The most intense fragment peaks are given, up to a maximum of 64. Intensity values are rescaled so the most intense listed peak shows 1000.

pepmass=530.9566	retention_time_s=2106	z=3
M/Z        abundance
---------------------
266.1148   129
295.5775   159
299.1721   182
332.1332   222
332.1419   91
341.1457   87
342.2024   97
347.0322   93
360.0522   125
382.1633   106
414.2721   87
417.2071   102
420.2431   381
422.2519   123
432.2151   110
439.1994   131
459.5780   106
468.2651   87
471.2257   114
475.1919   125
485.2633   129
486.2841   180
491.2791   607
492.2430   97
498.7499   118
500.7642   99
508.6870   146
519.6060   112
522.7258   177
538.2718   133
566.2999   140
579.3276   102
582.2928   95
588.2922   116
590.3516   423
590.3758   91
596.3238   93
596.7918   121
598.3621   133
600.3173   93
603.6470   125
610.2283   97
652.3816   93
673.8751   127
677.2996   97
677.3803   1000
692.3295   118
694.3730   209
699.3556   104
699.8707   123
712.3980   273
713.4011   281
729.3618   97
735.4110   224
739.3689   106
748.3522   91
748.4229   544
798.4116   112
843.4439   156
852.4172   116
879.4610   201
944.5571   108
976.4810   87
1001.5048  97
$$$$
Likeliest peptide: KDGAIINMASVASSVK
Reliability: secure, 99%
Lower-ranked matches: none close
Mods: none
Mass error: +2.1 ppm
Explained intensity: 40%
Backbone bonds with an ion: 8 of 15
Neutral mass: 1589.848 Da
Interpreted peaks: 420.24 is y4+, 491.28 is y5+, 590.35 is y6+, 677.38 is y7+, 748.42 is y8+, 879.46 is y9+, 485.26 is b5+, 598.36 is b6+, 712.40 is b7+, 843.44 is b8+, 1001.50 is b10+, 976.48 is y10-NH3+, 492.24 is b10-H2O++

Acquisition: The origin of the sample is Brucella abortus. Conditions of this sample: material: cell lysate; extract: Strep-tag affinity pull-down of MpcA (MagStrep XT beads). Protein digestion was performed with trypsin. Acquisition instrument: timsTOF Pro.